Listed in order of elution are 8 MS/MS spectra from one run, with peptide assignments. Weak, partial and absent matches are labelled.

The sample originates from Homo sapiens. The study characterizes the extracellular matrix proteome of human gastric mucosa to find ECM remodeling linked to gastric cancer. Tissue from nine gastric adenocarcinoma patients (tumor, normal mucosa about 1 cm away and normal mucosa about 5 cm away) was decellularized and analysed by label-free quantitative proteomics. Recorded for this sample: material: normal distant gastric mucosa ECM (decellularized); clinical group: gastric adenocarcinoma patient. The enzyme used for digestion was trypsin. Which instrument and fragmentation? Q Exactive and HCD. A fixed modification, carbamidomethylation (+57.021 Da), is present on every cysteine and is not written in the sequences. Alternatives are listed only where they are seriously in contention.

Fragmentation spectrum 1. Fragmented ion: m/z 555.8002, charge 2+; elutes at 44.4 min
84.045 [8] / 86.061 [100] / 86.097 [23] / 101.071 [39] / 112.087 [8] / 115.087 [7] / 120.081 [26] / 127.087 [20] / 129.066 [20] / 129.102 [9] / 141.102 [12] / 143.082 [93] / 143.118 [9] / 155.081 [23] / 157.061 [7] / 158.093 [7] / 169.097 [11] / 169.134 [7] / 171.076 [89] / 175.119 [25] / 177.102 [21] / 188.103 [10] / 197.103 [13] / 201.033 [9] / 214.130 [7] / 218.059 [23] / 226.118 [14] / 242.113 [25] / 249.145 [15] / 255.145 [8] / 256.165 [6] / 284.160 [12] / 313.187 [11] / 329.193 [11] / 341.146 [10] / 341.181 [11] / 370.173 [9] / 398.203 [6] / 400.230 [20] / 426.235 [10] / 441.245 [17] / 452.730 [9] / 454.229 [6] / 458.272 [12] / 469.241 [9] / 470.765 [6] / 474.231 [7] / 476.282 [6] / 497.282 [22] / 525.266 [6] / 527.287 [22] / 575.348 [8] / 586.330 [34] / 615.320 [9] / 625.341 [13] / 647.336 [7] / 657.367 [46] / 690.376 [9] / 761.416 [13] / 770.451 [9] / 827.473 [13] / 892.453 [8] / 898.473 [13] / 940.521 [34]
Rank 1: GP(ox)P(ox)GLAGAP(ox)GLR (confidence 75%)
Identified fragments: 86.097 -> imm L/I, 101.071 -> AG-CO internal, 112.087 -> imm R-NH3, 129.066 -> AG internal, 143.082 -> a2, 158.093 -> y1-NH3, 171.076 -> b2, 175.119 -> y1, 242.113 -> GAP(ox) internal, 284.160 -> P(ox)GL internal, 313.187 -> LAGA internal, 341.146 -> b4, 426.235 -> a5, 441.245 -> y4-NH3, 454.229 -> b5, 458.272 -> y4, 470.765 -> y10^2+, 525.266 -> b6, 527.287 -> y11^2+, 586.330 -> y6, 657.367 -> y7, 770.451 -> y8, 827.473 -> y9, 940.521 -> y10

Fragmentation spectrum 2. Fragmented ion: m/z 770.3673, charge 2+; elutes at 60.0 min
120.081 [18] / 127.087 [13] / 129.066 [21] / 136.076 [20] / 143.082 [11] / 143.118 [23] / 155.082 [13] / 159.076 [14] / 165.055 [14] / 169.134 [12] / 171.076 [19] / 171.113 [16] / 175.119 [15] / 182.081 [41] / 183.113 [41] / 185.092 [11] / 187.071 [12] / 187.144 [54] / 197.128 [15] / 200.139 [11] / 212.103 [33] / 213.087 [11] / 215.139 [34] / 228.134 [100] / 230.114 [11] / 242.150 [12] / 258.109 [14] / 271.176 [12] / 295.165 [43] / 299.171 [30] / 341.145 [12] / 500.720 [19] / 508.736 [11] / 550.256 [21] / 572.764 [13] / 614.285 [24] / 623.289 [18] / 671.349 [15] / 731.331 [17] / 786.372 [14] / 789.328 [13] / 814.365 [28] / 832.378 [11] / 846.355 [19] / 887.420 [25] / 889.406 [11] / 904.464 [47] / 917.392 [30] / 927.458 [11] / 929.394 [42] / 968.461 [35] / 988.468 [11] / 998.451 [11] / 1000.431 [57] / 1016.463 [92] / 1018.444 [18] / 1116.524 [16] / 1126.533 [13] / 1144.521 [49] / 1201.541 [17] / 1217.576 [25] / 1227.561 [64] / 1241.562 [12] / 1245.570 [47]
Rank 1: GAVADTRDTEQTLY (confidence 99%)
Precursor mass error: -0.8 ppm
Matched intensity: 62%
Backbone bonds with an ion: 11 of 13
From protein: Laminin subunit beta-2 (LAMB2, P55268)
Protein positions: 1627-1640
Termini: one end was not made by the enzyme
Identified fragments: 129.066 -> b2, 136.076 -> imm Y, 143.118 -> AV-CO internal, 159.076 -> AD-CO internal, 171.113 -> AV internal, 182.081 -> y1, 187.071 -> AD internal, 187.144 -> TL-CO internal, 197.128 -> TL-H2O internal, 200.139 -> a3, 212.103 -> QT-H2O internal, 215.139 -> TL internal, 228.134 -> b3, 230.114 -> QT internal, 242.150 -> AVA internal, 258.109 -> EQ internal, 271.176 -> a4, 295.165 -> y2, 299.171 -> b4, 508.736 -> b10^2+, 572.764 -> b11^2+, 614.285 -> b12-H2O^2+, 623.289 -> b12^2+, 671.349 -> b7, 786.372 -> b8, 887.420 -> b9, 988.468 -> a10, 998.451 -> b10-H2O, 1016.463 -> b10, 1116.524 -> a11, 1126.533 -> y9, 1144.521 -> b11, 1217.576 -> a12, 1227.561 -> b12-H2O, 1241.562 -> y10, 1245.570 -> b12

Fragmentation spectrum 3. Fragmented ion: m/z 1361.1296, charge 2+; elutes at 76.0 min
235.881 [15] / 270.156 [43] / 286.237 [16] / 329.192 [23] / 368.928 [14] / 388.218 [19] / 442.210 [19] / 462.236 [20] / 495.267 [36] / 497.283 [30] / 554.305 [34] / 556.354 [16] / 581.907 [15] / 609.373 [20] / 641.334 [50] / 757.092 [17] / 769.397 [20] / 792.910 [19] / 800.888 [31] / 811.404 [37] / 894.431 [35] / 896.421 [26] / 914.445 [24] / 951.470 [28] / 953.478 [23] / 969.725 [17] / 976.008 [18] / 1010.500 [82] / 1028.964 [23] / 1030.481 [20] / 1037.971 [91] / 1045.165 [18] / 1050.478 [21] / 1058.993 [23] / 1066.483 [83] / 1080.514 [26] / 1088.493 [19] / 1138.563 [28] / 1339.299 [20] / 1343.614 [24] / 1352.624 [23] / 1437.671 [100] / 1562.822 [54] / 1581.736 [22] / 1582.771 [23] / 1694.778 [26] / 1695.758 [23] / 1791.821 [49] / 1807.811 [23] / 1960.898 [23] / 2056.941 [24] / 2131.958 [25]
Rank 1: GFSGLQGPP(ox)GP(ox)P(ox)GSP(ox)GEQGPSGASGPAGPR (confidence 40%); else GFSGLQGP(ox)P(ox)GPP(ox)GSP(ox)GEQGPSGASGPAGPR (confidence 35%)
These differ only in where the modification sits.
Identified fragments under the best match: 329.192 -> y3, 462.236 -> b5, 497.283 -> y5, 554.305 -> y6, 641.334 -> y7, 769.397 -> y9, 896.421 -> b10-H2O, 914.445 -> b10, 953.478 -> y11, 1010.500 -> y12, 1028.964 -> y23-H2O^2+, 1037.971 -> y23^2+, 1066.483 -> y24^2+, 1138.563 -> y13, 1352.624 -> precursor-NH3^2+, 1437.671 -> y16, 1581.736 -> y18, 1694.778 -> y19, 1807.811 -> y20, 2056.941 -> y23-H2O, 2131.958 -> y24

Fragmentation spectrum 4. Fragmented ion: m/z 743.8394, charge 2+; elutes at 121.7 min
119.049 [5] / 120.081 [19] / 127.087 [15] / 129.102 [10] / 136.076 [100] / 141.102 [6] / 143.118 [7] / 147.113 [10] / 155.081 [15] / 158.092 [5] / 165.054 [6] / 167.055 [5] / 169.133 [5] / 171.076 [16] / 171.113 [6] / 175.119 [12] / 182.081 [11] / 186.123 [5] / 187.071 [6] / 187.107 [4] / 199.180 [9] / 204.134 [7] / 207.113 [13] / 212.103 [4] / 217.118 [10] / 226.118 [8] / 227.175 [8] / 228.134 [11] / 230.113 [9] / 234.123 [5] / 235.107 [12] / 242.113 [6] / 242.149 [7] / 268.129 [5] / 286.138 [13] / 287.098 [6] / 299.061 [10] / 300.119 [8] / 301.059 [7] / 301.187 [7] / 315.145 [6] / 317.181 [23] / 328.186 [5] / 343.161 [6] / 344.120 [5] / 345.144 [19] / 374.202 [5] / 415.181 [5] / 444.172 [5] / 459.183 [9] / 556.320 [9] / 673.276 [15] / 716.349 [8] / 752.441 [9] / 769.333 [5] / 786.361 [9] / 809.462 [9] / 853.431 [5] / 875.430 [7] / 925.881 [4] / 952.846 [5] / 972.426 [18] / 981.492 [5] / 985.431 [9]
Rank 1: TQNDVDIADVAYY (confidence 99%)
Precursor mass error: +1.3 ppm
Matched intensity: 36%
Backbone bonds with an ion: 7 of 12
From protein: Epithelial cell adhesion molecule (EPCAM, P16422)
Protein positions: 203-215
Termini: one end was not made by the enzyme
Identified fragments: 136.076 -> imm Y, 182.081 -> y1, 212.103 -> b2-H2O, 230.113 -> b2, 286.138 -> ADV internal, 328.186 -> VDI internal, 345.144 -> y2, 415.181 -> DIAD internal, 444.172 -> NDVD internal, 459.183 -> b4, 673.276 -> b6, 769.333 -> b7-NH3, 786.361 -> b7, 972.426 -> b9

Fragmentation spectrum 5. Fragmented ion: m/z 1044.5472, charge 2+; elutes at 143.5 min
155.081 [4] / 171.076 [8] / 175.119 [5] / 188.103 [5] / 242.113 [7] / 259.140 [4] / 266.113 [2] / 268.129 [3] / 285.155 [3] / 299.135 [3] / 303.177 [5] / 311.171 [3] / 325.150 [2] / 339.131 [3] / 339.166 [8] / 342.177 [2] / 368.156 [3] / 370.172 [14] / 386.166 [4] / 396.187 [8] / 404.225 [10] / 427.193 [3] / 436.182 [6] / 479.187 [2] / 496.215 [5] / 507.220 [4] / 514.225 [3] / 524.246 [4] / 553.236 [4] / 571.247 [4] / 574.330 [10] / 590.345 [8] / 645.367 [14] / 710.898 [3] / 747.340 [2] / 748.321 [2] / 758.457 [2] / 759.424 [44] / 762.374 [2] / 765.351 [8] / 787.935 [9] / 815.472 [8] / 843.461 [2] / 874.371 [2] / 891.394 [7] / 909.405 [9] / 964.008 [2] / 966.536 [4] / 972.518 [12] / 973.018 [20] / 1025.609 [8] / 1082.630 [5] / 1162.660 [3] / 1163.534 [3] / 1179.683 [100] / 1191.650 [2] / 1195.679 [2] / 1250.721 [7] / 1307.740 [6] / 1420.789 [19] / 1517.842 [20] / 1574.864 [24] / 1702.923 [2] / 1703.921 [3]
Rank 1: GSP(ox)GAQGPP(ox)GAPGPLGIAGITGAR (confidence 30%)
Identified fragments: 155.081 -> GP internal, 171.076 -> P(ox)G internal, 175.119 -> y1, 242.113 -> P(ox)GA internal, 268.129 -> GPP(ox) internal, 303.177 -> y3, 325.150 -> GPP(ox)G internal, 339.166 -> PP(ox)GA internal, 368.156 -> b5-H2O, 370.172 -> P(ox)GAQ internal, 386.166 -> b5, 396.187 -> QGPP(ox) internal, 404.225 -> y4, 427.193 -> P(ox)GAQG internal, 496.215 -> b6-H2O, 514.225 -> b6, 524.246 -> P(ox)GAQGP internal, 553.236 -> b7-H2O, 571.247 -> b7, 574.330 -> y6, 590.345 -> y13^2+, 645.367 -> y7, 710.898 -> y16^2+, 758.457 -> y8, 759.424 -> y17^2+, 787.935 -> y18^2+, 815.472 -> y9, 891.394 -> b11-H2O, 909.405 -> b11, 964.008 -> y22-NH3^2+, 972.518 -> y22^2+, 973.018 -> y22^2+ M+1, 1025.609 -> y11, 1082.630 -> y12, 1162.660 -> y13-NH3, 1179.683 -> y13, 1250.721 -> y14, 1307.740 -> y15, 1420.789 -> y16, 1517.842 -> y17, 1574.864 -> y18, 1702.923 -> y19, 1703.921 -> y19 M+1

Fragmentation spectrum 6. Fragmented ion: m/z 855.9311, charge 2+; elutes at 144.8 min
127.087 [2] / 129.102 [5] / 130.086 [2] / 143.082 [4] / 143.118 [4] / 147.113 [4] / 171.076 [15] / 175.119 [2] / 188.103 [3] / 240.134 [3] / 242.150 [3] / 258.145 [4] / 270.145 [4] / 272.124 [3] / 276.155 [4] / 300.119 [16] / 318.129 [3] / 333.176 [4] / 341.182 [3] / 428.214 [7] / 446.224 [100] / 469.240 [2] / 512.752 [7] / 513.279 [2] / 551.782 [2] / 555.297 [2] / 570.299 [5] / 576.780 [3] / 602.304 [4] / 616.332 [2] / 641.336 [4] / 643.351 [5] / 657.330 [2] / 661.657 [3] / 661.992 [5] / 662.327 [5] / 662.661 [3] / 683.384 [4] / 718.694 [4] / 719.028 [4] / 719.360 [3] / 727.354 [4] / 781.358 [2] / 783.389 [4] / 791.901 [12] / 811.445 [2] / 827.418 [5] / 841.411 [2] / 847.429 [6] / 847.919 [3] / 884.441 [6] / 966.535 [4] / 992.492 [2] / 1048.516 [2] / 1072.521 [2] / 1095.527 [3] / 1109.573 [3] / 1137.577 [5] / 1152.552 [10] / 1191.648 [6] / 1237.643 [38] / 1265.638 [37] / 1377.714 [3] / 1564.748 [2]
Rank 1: unassigned

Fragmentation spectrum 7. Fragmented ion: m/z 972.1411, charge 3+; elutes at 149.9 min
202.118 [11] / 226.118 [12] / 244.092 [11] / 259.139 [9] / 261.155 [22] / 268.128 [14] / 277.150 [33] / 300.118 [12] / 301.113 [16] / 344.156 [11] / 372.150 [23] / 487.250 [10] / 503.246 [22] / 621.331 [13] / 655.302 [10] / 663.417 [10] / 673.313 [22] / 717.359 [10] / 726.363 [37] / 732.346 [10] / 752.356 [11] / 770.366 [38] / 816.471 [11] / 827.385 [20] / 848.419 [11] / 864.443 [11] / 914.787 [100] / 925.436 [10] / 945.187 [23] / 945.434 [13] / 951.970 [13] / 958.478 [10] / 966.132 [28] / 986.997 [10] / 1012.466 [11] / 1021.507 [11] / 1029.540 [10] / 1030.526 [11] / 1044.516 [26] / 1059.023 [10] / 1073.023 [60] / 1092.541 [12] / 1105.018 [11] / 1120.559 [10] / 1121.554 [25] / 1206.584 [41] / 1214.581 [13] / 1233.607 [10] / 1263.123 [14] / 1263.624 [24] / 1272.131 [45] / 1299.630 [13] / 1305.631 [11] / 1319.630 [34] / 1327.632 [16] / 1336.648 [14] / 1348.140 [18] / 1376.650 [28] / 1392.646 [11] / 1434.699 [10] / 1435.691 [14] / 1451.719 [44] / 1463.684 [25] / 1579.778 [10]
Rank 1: no reliable match

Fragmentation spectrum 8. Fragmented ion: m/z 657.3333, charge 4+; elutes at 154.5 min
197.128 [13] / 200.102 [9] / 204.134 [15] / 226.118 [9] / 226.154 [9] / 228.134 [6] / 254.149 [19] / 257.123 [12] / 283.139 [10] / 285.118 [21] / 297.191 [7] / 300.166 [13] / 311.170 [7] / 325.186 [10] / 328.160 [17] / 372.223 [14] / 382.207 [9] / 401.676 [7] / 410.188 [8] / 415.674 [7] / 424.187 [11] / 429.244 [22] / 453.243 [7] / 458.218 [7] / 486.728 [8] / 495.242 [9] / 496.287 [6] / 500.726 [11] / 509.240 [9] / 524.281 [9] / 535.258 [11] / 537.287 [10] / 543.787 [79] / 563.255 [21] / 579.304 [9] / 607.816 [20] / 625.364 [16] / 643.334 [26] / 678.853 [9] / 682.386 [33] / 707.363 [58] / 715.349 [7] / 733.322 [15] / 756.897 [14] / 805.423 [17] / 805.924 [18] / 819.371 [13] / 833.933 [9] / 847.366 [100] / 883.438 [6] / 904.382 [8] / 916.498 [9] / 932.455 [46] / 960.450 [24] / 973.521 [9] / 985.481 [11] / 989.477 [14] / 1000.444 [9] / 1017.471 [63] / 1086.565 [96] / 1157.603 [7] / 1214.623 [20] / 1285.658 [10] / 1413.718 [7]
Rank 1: GERGYP(ox)GNIGPVGAAGAP(ox)GPHGPVGPAGK (confidence 75%)
Identified fragments: 197.128 -> PV internal, 200.102 -> GAA internal, 204.134 -> y2, 226.118 -> GPA internal, 228.134 -> NI internal, 254.149 -> GPV internal, 257.123 -> GAAG internal, 283.139 -> GPAG internal, 285.118 -> P(ox)GN internal, 311.170 -> GPVG internal, 325.186 -> PVGA internal, 372.223 -> y4, 382.207 -> NIGP internal, 415.674 -> b8-NH3^2+, 424.187 -> b8^2+, 429.244 -> y5, 453.243 -> PVGAAG internal, 500.726 -> b10-NH3^2+, 509.240 -> b10^2+, 535.258 -> a5, 537.287 -> y19^3+, 543.787 -> y12^2+, 563.255 -> b5, 579.304 -> y13^2+, 607.816 -> y14^2+, 625.364 -> y7, 643.334 -> y15^2+, 678.853 -> y16^2+, 682.386 -> y8, 707.363 -> y17^2+, 733.322 -> b7, 756.897 -> y18^2+, 805.423 -> y19^2+, 805.924 -> y19^2+ M+1, 819.371 -> a8, 833.933 -> y20^2+, 847.366 -> b8, 916.498 -> y10, 932.455 -> a9, 960.450 -> b9, 973.521 -> y11, 989.477 -> a10, 1000.444 -> b10-NH3, 1017.471 -> b10, 1086.565 -> y12, 1157.603 -> y13, 1214.623 -> y14, 1285.658 -> y15, 1413.718 -> y17